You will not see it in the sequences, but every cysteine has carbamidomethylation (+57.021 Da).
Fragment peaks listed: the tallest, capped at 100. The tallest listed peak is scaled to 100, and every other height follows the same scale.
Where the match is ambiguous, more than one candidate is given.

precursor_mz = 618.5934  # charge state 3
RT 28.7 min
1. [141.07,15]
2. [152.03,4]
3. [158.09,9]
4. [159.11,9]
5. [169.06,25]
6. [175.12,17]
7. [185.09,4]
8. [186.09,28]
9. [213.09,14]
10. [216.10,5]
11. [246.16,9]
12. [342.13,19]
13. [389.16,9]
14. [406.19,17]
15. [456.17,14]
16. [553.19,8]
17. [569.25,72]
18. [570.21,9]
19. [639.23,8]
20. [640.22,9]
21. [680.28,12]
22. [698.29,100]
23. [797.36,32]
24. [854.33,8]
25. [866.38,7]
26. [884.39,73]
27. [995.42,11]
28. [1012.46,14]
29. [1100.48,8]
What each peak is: 175.12 (y1 +R); 246.16 (y2 +A); 406.19 (y3 +C); 569.25 (y4 +Y); 698.29 (y5 +E); 797.36 (y6 +V); 884.39 (y7 +S); 1012.46 (y8 +Q); 186.09 (b2 +AN); 389.16 (y3-NH3); 680.28 (y5-H2O); 866.38 (y7-H2O); 995.42 (y8-NH3); 169.06 (b2-NH3); 158.09 (a2); 185.09 (PD-CO internal); 213.09 (PD internal); 216.10 (SQ internal); 342.13 (PDE internal); 456.17 (NPDE internal); 570.21 (PDENN internal)
Matches:
  ANPDENNSQSVEYCAR	99%
PTMs: only the fixed ones
Chemical formula: C73H112N24O31S
Calculated monoisotopic mass: 1852.7646 Da
Mass error: -3.4 ppm
Intensity explained: 88%
Bond coverage: 9 of 15
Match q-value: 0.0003
Source protein: Membrane spanning 4-domains A1 (MS4A1, F1MKC6)
Protein positions: 170-185

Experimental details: Source species: Bos taurus. The sample: strain: TBL20 (BL20 infected with Theileria annulata Hissar); material: extracellular vesicles from culture supernatant; treatment: Theileria annulata infection; time: 12 hours conditioning; medium: RPMI with 20% EV-depleted fetal calf serum; extract: ultracentrifugation EV pellet, tryptic digest. Proteins were digested with trypsin. Spectrometer: Q Exactive.